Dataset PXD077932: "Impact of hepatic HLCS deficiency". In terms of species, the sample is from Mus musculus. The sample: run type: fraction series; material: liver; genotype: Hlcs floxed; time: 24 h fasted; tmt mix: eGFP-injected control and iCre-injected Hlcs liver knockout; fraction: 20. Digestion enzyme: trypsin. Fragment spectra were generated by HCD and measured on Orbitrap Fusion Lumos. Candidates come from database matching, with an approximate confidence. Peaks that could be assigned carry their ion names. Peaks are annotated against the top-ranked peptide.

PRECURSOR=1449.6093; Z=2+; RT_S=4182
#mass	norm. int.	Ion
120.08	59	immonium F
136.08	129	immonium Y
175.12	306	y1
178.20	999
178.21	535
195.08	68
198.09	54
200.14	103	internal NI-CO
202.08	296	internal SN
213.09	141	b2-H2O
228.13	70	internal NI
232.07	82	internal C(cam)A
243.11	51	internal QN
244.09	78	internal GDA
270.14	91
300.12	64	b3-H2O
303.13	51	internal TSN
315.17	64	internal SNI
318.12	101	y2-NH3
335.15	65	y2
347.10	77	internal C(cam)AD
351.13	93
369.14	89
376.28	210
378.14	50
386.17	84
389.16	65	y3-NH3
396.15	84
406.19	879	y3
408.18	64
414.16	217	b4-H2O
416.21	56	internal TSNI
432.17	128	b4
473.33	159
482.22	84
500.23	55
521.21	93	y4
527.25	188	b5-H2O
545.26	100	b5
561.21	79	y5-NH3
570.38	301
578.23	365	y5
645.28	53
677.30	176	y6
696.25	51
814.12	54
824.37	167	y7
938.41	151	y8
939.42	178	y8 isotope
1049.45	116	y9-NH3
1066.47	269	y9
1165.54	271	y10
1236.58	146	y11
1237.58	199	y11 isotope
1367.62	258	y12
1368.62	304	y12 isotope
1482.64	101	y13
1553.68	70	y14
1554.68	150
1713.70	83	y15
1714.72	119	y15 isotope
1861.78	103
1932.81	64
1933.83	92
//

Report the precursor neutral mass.
2897.204 Da, i.e. (m/z − 1.00728) × 2.

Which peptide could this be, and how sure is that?
#1 ETSNIYDGSAFC(cam)ADMAVQNFVGDAC(cam)R, high, 99%

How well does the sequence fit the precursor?
Compared with the calculated m/z (1449.6100), the error amounts to -0.5 ppm.

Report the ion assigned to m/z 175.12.
m/z 175.12 is due to y1, that is, the last residue (R), charge 1+.